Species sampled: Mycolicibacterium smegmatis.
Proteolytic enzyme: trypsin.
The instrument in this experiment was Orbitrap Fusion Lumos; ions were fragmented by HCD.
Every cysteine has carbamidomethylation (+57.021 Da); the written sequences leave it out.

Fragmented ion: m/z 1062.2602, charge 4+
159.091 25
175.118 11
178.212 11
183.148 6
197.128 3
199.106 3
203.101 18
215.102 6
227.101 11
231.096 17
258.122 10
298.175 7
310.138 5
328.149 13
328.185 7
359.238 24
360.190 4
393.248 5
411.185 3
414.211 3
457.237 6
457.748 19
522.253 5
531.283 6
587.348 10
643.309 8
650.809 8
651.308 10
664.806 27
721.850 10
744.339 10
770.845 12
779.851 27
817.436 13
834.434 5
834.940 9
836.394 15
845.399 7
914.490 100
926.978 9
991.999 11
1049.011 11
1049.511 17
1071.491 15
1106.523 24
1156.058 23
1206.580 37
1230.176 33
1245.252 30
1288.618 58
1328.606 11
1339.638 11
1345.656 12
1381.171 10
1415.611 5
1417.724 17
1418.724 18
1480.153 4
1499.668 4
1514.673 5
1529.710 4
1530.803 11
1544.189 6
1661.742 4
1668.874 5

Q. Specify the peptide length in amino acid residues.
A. 39 residues in total.

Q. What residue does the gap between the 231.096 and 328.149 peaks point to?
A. A gap of 97.053 fits proline (P), residue mass 97.053.

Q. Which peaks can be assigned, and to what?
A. 175.118 (y1 +R); 359.238 (y3 +AL); 587.348 (y5 +LD); 817.436 (y7 +TE); 914.490 (y8 +P); 457.748 (y8^2); 531.283 (y9^2 +F); 1417.724 (y12 +EQV); 1530.803 (y13 +I); 834.434 (y14^2 +H); 926.978 (y17^2 +GGA); 1049.011 (y19^2 +DE); 1106.523 (y20^2 +D); 1156.058 (y21^2 +V); 1206.580 (y22^2 +T); 231.096 (b2 +TE); 328.149 (b3 +P); 744.339 (b14^2); 779.851 (b15^2 +A); 836.394 (b16^2 +I); 457.237 (y4-NH3); 310.138 (b3-H2O); 770.845 (b15-H2O^2); 203.101 (a2); 199.106 (internal-PT); 215.102 (internal-VD); 227.101 (internal-EP); 258.122 (internal-WA); 414.211 (internal-GVWA); 159.091 (W immonium); 834.940 (y14^2 iso1); 1049.511 (y19^2 iso1); 1418.724 (y12 iso1)

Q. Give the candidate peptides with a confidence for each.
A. TEPETTGEKGDGVWAIYTVDDEGGAHIEQVFPTELDALR
Match confidence: 99%